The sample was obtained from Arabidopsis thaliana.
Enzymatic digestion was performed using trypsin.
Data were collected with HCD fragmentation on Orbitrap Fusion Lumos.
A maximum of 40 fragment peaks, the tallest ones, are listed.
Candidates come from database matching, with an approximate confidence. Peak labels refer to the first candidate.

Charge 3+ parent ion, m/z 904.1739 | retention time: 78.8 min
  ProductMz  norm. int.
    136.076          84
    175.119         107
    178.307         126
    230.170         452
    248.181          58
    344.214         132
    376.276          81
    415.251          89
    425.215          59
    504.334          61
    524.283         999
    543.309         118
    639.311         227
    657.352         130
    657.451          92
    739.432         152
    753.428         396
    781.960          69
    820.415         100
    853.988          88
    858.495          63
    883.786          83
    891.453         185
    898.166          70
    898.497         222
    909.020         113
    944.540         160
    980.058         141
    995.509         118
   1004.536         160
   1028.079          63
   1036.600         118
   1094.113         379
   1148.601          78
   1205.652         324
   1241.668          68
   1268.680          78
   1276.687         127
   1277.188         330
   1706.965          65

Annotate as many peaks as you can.
175.119 is y1+ +R | 425.215 is y3+ +YS | 524.283 is y4+ +V | 639.311 is y5+ +N[Deamidated] | 995.509 is y9+ | 1205.652 is y11+ +PL | 781.960 is y12++ +K[TMT6plex] | 1706.965 is y14+ +GS | 853.988 is y14++ | 344.214 is b1+ +[TMT6plex]-N | 415.251 is b2+ +A | 543.309 is b3+ +Q | 657.352 is b4+ +N | 820.415 is b5+ +Y | 891.453 is b6+ +A | 1004.536 is b7+ +I | 753.428 is b10++ +GSK[TMT6plex] | 858.495 is b12++ +PL | 909.020 is b13++ +T | 944.540 is b14++ +A | 980.058 is b15++ +A | 1036.600 is b16++ +L | 1094.113 is b17++ +N[Deamidated] | 1028.079 is b16-NH3++ | 898.166 is prec-H2O+++ | 898.497 is prec-NH3+++ | 136.076 is imm Y | 230.170 is tag ion

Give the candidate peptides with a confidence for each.
- [TMT6plex]-NAQNYAIGSK[TMT6plex]PLTAALN[Deamidated]VYSR (0.99)

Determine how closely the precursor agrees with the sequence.
We calculate m/z 904.1691, so the error is +5.3 ppm.

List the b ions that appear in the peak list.
b1, b2, b3, b4, b5, b6, b7, b10, b12, b13, b14, b15, b16 and b17.

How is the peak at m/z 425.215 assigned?
The peak at m/z 425.215 comes from y3+, that is, the last 3 residues (YSR), charge 1+.